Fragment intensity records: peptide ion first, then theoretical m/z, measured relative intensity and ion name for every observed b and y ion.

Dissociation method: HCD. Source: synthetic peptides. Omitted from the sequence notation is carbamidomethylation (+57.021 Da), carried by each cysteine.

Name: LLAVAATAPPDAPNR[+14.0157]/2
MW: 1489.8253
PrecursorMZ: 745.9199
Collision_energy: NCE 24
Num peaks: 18
227.175 3 b2
298.213 8 b3
390.704 2 y7++
397.281 5 b4
400.230 2 y3
468.318 7 b5
471.267 5 y4
539.355 7 b6
586.294 1 y5
640.403 7 b7
683.347 2 y6
711.440 13 b8
780.400 100 y7
851.437 17 y8
952.485 16 y9
1023.522 12 y10
1094.559 12 y11
1193.627 1 y12

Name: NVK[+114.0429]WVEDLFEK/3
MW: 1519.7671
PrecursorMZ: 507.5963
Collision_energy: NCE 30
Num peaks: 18
147.113 14 y1
214.119 23 b2
228.632 3 b3++
276.155 21 y2
321.672 3 b4++
371.206 2 b5++
423.224 38 y3
440.227 2 y7++
456.257 16 b3
536.308 26 y4
642.336 15 b4
651.335 54 y5
654.335 48 y9++
703.869 6 y10++
741.404 7 b5
780.377 100 y6
879.446 37 y7
1065.525 13 y8

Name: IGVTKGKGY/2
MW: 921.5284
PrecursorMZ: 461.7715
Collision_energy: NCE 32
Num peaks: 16
171.113 30 b2
182.081 36 y1
239.103 13 y2
270.181 6 b3
327.184 23 y6++
367.198 9 y3
371.229 11 b4
376.719 19 y7++
405.229 89 y8++
424.219 37 y4
552.314 35 y5
653.362 82 y6
684.440 3 b7
741.462 6 b8
752.430 23 y7
809.452 100 y8

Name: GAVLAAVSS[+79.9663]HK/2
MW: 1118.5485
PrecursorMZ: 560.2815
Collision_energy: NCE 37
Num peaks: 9
129.066 15 b2
147.113 28 y1
228.134 100 b3
284.172 28 y2
341.218 11 b4
637.271 7 y5
708.308 17 y6
779.345 29 y7
892.429 13 y8

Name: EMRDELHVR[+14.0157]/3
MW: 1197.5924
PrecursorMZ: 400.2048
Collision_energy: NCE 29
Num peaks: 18
189.135 37 y1
213.135 93 y3++
269.677 31 y4++
288.203 100 y2
331.134 1 b5++
334.198 4 y5++
391.711 5 y6++
417.191 4 b3
425.262 95 y3
456.206 3 b7++
469.762 5 y7++
532.218 29 b4
535.282 19 y8++
538.346 9 y4
661.261 77 b5
667.389 1 y5
774.345 27 b6
782.416 1 y6

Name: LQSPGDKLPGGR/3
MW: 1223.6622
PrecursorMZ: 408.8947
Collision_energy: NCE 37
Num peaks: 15
175.119 8 y1
193.611 9 y4++
232.140 2 y2
242.150 13 b2
289.162 12 y3
329.182 2 b3
386.215 100 y4
400.225 3 y8++
448.751 13 y9++
492.267 3 y10++
499.299 17 y5
627.394 13 y6
742.421 4 y7
799.442 11 y8
896.495 4 y9

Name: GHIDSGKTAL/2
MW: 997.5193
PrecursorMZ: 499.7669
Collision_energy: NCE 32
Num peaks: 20
132.102 6 y1
195.088 100 b2
203.139 9 y2
304.187 2 y3
308.172 19 b3
348.177 1 b7++
398.701 5 b8++
423.199 10 b4
432.282 2 y4
434.220 6 b9++
471.256 5 y9++
489.303 2 y5
510.231 4 b5
567.252 6 b6
576.335 8 y6
691.362 14 y7
695.347 7 b7
796.395 2 b8
804.446 16 y8
867.432 2 b9

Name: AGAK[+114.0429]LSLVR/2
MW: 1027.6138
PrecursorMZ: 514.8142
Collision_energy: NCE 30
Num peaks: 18
129.066 9 b2
175.119 23 y1
200.103 5 b3
274.187 12 y2
387.271 15 y3
415.266 36 y6++
442.241 20 b4
450.785 42 y7++
474.303 71 y4
479.296 25 y8++
555.325 13 b5
587.388 100 y5
642.357 3 b6
755.441 3 b7
829.525 18 y6
854.509 3 b8
900.562 5 y7
957.584 3 y8

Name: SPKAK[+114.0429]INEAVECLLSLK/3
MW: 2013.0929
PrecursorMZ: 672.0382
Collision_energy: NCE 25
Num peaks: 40
147.113 13 y1
157.097 4 b3++
185.092 4 b2
260.197 7 y2
313.187 5 b3
347.229 24 y3
367.217 3 y6++
370.227 7 b6++
384.224 4 b4
427.248 13 b7++
431.739 4 y7++
460.313 9 y4
481.273 7 y8++
491.769 32 b8++
516.792 3 y9++
527.288 69 b9++
573.397 7 y5
576.822 55 b10++
581.313 3 y10++
626.362 8 b5
638.334 8 y11++
641.344 22 b11++
721.359 11 b12++
733.428 30 y6
739.446 17 b6
777.901 10 b13++
834.443 16 b14++
851.464 6 y14++
853.489 9 b7
862.470 100 y7
877.959 11 b15++
915.511 5 y15++
934.501 8 b16++
961.539 79 y8
982.532 5 b8
1032.576 41 y9
1053.569 8 b9
1152.637 6 b10
1161.618 13 y10
1275.661 10 y11

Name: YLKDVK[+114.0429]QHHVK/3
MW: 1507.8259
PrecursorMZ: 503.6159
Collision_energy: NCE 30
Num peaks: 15
147.113 14 y1
246.181 12 y2
277.155 10 b2
383.240 12 y3
431.245 4 b6++
495.286 4 y7++
520.299 13 y4
552.799 27 y8++
616.847 100 y9++
619.345 8 b5
632.333 19 b9++
648.358 8 y5
673.389 36 y10++
681.867 14 b10++
890.495 4 y6

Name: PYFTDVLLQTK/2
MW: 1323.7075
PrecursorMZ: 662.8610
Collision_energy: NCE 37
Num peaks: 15
147.113 22 y1
248.160 38 y2
261.123 100 b2
376.219 34 y3
408.192 15 b3
489.303 46 y4
602.387 35 y5
624.266 21 b5
701.456 20 y6
723.335 13 b6
816.483 16 y7
836.419 6 b7
917.530 34 y8
1064.599 30 y9
1227.662 14 y10

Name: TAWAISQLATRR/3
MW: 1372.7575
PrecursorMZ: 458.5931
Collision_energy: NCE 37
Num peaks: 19
173.092 23 b2
175.119 39 y1
308.698 3 y5++
331.220 1 y2
359.171 3 b3
372.727 5 y6++
416.243 36 y7++
430.208 2 b4
432.268 3 y3
472.785 41 y8++
503.305 7 y4
508.304 100 y9++
601.344 59 y10++
616.389 5 y5
636.862 7 y11++
744.448 4 y6
831.480 10 y7
944.564 2 y8
1015.601 2 y9